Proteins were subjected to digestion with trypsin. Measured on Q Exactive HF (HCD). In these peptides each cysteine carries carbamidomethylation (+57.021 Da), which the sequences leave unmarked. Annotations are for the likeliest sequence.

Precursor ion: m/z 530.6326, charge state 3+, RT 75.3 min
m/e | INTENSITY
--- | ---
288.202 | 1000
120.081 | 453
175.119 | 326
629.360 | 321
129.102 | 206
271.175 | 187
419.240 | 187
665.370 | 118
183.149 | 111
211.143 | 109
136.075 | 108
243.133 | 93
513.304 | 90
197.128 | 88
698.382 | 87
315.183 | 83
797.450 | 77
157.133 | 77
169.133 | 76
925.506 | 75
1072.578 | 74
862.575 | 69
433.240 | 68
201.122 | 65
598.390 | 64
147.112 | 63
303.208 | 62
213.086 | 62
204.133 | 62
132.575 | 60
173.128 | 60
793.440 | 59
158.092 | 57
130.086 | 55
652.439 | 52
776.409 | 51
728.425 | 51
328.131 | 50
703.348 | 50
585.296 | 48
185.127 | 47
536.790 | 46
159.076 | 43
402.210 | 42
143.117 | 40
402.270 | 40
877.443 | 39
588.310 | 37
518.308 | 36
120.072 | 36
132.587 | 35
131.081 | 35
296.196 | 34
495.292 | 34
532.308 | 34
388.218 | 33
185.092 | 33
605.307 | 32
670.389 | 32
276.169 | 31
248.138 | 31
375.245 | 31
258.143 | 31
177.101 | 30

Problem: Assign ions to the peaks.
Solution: 175.119: y1 +R; 419.240: y3 +PF; 518.308: y4 +V; 665.370: y5 +F; 793.440: y6 +Q; 185.127: b2 +LA; 585.296: b5 +ERD; 698.382: b6 +I; 797.450: b7 +V; 925.506: b8 +Q; 1072.578: b9 +F; 536.790: b9^2+; 158.092: y1-NH3; 402.210: y3-NH3; 776.409: y6-NH3; 157.133: a2; 670.389: a6; 120.081: immonium F

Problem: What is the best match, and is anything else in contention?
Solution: LAERDIVQFVPFR [0.99]

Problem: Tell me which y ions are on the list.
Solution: y1, y3, y4, y5 and y6.

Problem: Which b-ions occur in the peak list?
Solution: b2, b5, b6, b7, b8 and b9.

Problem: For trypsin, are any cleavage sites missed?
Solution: The count is 1, after R4.